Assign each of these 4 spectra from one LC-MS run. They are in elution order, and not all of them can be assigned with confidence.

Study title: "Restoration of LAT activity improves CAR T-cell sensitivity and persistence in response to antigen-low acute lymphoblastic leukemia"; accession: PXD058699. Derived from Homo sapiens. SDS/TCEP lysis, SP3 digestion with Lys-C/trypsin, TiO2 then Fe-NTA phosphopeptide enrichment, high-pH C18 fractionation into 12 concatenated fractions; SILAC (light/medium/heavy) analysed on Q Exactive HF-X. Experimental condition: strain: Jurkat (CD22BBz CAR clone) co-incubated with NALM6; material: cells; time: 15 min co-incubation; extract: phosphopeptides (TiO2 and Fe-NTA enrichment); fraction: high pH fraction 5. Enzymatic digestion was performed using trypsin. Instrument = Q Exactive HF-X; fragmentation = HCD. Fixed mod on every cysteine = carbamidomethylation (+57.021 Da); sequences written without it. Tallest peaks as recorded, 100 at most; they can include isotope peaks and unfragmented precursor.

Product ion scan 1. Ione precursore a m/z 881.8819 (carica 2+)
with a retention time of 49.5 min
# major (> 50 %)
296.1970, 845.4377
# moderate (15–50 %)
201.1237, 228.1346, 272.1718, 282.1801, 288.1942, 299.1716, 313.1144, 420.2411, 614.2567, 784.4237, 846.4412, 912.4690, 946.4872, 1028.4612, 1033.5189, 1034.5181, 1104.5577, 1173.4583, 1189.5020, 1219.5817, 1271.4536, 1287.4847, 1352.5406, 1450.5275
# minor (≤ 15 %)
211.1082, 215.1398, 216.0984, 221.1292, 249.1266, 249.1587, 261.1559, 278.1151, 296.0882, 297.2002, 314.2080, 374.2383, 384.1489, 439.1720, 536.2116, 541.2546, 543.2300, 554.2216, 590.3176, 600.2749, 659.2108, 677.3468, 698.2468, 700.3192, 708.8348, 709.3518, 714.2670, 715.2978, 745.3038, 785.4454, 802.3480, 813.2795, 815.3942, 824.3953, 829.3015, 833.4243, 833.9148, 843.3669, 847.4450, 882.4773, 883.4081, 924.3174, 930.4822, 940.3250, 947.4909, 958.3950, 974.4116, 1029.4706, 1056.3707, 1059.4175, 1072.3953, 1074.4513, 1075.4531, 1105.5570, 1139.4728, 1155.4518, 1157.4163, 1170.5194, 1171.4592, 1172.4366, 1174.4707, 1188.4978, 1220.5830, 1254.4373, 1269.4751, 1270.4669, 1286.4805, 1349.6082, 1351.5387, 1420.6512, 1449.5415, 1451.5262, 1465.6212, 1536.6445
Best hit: FTS(+79.97)QDASTPASSELNK
Assignment confidence: 98%
Modified residues: phosphorylation on S3
Bond coverage: 10 of 15
Labelled peaks:
845.4377 y8
1033.5189 y10
846.4412 y8 M+1
1104.5577 y11
946.4872 y9
1173.4583 b11
1219.5817 y12
1034.5181 y10 M+1
1105.5570 y11 M+1
261.1559 y2
677.3468 y6
947.4909 y9 M+1
1174.4707 b11 M+1
1220.5830 y12 M+1
590.3176 y5
249.1266 b2
847.4450 y8 M+2
374.2383 y3
708.8348 y14-H3PO4++
221.1292 a2
659.2108 b5
1155.4518 b11-H2O

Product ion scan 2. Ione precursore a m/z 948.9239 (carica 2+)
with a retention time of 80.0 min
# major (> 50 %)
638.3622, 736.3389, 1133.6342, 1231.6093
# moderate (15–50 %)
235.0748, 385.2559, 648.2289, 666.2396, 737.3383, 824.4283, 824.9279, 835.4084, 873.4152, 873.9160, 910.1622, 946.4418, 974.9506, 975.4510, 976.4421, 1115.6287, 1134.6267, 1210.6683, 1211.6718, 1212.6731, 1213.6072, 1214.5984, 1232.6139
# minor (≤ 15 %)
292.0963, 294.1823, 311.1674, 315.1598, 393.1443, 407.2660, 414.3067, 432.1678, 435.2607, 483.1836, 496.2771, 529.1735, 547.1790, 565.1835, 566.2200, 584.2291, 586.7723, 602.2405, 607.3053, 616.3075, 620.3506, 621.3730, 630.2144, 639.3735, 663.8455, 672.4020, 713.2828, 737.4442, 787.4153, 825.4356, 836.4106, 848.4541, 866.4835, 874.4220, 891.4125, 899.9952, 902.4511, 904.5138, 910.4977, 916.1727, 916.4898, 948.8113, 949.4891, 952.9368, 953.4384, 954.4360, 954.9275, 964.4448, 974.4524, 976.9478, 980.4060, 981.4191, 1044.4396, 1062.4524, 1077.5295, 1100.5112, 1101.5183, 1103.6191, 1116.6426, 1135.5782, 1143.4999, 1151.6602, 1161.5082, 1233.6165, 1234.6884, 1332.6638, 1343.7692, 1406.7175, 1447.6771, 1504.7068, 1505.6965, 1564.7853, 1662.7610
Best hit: SM(+15.99)GTGDTPGLEVPSS(+79.97)PLR
Assignment confidence: 95%
Modified residues: oxidation on M2 and phosphorylation on S15
Bond coverage: 11 of 17
Labelled peaks:
1231.6093 y11
736.3389 y6
1133.6342 y11-H3PO4
638.3622 y6-H3PO4
1232.6139 y11 M+1
385.2559 y3
1213.6072 y11-H2O
835.4084 y7
648.2289 b7-H2O
235.0748 b2
737.3383 y6 M+1
946.4418 y8-H2O
666.2396 b7
1161.5082 b12
1504.7068 y14
602.2405 b7-CH4SO
393.1443 b4
1332.6638 y12
547.1790 b6-H2O
1234.6884 y12-H3PO4
1233.6165 y11 M+2
616.3075 y11++
1143.4999 b12-H2O
964.4448 y8
836.4106 y7 M+1
1406.7175 y14-H3PO4
607.3053 y11-H2O++
1564.7853 y16-H3PO4
1077.5295 y9
1447.6771 y13
496.2771 int PGLEV
292.0963 b3
1044.4396 b11-H2O
1662.7610 y16

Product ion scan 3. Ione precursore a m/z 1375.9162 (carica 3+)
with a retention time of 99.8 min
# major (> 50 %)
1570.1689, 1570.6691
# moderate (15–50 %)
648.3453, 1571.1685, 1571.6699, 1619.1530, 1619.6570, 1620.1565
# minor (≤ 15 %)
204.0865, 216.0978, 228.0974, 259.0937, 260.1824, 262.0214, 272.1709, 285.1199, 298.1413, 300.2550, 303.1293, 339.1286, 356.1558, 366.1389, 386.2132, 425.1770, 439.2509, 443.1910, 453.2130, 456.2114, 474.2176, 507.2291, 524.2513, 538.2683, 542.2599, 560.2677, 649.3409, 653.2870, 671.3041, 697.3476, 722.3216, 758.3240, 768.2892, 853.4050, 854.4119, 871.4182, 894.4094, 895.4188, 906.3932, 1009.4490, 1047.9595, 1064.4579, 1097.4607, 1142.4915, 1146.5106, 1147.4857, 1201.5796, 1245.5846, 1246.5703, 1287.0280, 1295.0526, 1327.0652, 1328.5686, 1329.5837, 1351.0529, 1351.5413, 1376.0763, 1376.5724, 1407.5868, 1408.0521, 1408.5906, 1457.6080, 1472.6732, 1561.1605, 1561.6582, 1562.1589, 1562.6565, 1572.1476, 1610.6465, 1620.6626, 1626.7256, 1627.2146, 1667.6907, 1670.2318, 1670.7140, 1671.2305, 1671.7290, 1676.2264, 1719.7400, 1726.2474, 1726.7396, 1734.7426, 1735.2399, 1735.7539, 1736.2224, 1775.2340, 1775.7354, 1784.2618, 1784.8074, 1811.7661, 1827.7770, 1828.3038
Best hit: SQSASVESIPEVLEECTSPADHSDSAS(+79.97)VHDMDYVNPR
Assignment confidence: 45%
Runners-up: SQSASVESIPEVLEECTSPADHSDS(+79.97)ASVHDMDYVNPR, 40%; SQSASVESIPEVLEECTSPADHS(+79.97)DSASVHDMDYVNPR, 15%
The doubt is over which residue is modified.
Labelled peaks (top candidate):
1570.6691 y28-H3PO4++ M+1
1570.1689 y28-H3PO4++
1571.1685 y28-H3PO4++ M+2
1571.6699 y28-H3PO4++ M+3
1619.6570 y28++ M+1
1620.1565 y28++ M+2
1619.1530 y28++
648.3453 y5
216.0978 b2
1735.2399 y31-H3PO4++ M+1
1735.7539 y31-H3PO4++ M+2
272.1709 y2
1146.5106 y9
1734.7426 y31-H3PO4++
1009.4490 y8
1620.6626 y28++ M+3
871.4182 b9-H2O
894.4094 y7
1627.2146 y29-H3PO4++ M+1
1472.6732 y13-H3PO4
1670.2318 y30-H3PO4++
1610.6465 y28-NH3++
285.1199 b3-H2O
1407.5868 y25-H3PO4++
356.1558 b4-H2O
758.3240 b8-H2O
1775.7354 y31-NH3++ M+1
542.2599 b6-H2O
906.3932 y16-H3PO4++
386.2132 y3
1775.2340 y31-NH3++
1784.2618 y32-H3PO4++
1626.7256 y29-H3PO4++
303.1293 b3
1811.7661 y16-H3PO4
895.4188 y7 M+1
1827.7770 y33-H3PO4++
1351.0529 y24-H3PO4++
1047.9595 y19-H3PO4++
671.3041 b7-H2O
439.2509 int IPEV
560.2677 b6
443.1910 b5-H2O
259.0937 int EE

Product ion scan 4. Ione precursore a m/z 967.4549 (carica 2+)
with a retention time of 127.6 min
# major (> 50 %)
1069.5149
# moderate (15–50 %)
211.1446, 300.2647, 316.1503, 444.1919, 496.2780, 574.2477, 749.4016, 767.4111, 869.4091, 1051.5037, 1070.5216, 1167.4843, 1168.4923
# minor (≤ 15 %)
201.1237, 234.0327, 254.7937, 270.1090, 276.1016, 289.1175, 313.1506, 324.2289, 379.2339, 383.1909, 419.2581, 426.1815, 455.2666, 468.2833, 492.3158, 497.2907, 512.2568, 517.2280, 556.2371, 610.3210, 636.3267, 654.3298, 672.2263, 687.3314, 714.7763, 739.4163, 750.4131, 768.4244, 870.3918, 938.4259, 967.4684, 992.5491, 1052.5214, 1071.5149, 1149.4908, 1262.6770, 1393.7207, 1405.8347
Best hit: MGSPAPLLPGDLLGGGSDS(+79.97)I
Assignment confidence: 70%
Runners-up: MGSPAPLLPGDLLGGGS(+79.97)DSI, 20%
The doubt is over which residue is modified.
Labelled peaks (top candidate):
1069.5149 y12-H3PO4
1167.4843 y12
1070.5216 y12-H3PO4 M+1
767.4111 b8
749.4016 b8-H2O
574.2477 y7-H3PO4
1168.4923 y12 M+1
444.1919 b5
316.1503 y3-H3PO4
496.2780 int PGDLL
211.1446 int PL
672.2263 y7
324.2289 int PLL
654.3298 b7
1149.4908 y12-H2O
379.2339 int PAPL
739.4163 a8
426.1815 b5-H2O
313.1506 int GSPA
276.1016 b3
383.1909 int LPGD
201.1237 y2-H3PO4
1262.6770 b13
270.1090 int PGD
492.3158 int PAPLL
687.3314 y8-H3PO4
517.2280 y6-H3PO4
636.3267 b7-H2O